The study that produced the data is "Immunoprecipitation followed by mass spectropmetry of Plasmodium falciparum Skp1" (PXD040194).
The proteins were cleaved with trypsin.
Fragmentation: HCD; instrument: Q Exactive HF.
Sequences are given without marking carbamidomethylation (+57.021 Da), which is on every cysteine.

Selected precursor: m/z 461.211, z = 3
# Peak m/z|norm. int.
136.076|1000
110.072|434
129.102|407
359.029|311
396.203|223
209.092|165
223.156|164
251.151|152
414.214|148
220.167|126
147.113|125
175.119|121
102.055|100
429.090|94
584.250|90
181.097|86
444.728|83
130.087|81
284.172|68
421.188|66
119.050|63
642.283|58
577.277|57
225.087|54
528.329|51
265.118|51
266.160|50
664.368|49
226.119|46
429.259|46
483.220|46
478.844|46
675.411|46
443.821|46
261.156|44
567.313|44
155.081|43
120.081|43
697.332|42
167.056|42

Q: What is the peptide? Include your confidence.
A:
1. HIYYYDNEHK [confident, 99%]

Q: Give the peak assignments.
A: 102.06 -> immonium E, 110.07 -> immonium H, 129.10 -> y1-H2O, 130.09 -> y1-NH3, 136.08 -> immonium Y, 147.11 -> y1, 223.16 -> a2, 251.15 -> b2, 266.16 -> y2-H2O, 284.17 -> y2, 396.20 -> b3-H2O, 414.21 -> b3, 577.28 -> b4, 642.28 -> y5

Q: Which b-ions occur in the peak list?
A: b2, b3 and b4.

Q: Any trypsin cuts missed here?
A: There are none.

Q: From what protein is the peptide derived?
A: Eukaryotic translation initiation factor 3 subunit M (PF3D7_0418200, Q8I1Q5), residues 234 to 243.